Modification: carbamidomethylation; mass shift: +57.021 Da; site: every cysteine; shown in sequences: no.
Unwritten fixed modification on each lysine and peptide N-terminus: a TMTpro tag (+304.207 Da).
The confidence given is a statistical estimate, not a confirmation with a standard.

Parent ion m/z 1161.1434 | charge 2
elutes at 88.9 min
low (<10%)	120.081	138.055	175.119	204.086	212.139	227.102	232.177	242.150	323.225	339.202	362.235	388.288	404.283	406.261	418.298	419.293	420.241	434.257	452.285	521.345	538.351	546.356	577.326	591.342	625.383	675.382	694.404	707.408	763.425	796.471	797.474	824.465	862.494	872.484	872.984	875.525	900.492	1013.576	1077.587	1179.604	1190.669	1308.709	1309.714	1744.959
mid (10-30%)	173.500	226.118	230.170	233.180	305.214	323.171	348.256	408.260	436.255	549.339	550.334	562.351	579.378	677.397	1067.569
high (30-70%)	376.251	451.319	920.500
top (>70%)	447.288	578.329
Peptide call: AAMPPQIIQFPEDQK
ID confidence: 0.99
Modifications: only the fixed ones
Chemical formula: C93[13C]14H171N21[15N]4O29S
Calculated monoisotopic mass: 2320.2746 Da
Share of listed intensity explained: 75%
Bonds covered: 11 of 14
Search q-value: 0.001
From protein: Myosin light chain kinase, smooth muscle (Mylk, D3ZFU9)
Protein's organism: Rattus norvegicus
Order not fixed by the main ion series: P5-Q6, I8-Q9, P11-E12
Peak annotations:
mz,ion
120.081,imm. F
226.118,int. PQ
227.102,int. PE
242.150,int. QI
305.214,cleaved tag
323.171,int. PPQ
339.202,int. PQI
348.256,a1+
376.251,b1+
419.293,a2+
436.255,int. PPQI
447.288,b2+
451.319,y1+
452.285,int. PQII
549.339,int. PPQII
550.334,a3+
562.351,y2-NH3+
578.329,b3+
579.378,y2+
675.382,b4+
677.397,int. PPQIIQ
694.404,y3+
872.484,y12++
872.984,y12++ isotope
900.492,b6+
920.500,y5+
1013.576,b7+
1067.569,y6+
1308.709,y8+
1309.714,y8+ isotope

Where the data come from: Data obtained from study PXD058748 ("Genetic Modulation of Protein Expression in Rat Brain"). Organism of origin: Rattus norvegicus. Sample details: material: whole brain. Proteins were proteolysed with trypsin. Fragmentation was carried out by HCD, with Orbitrap Fusion as the instrument.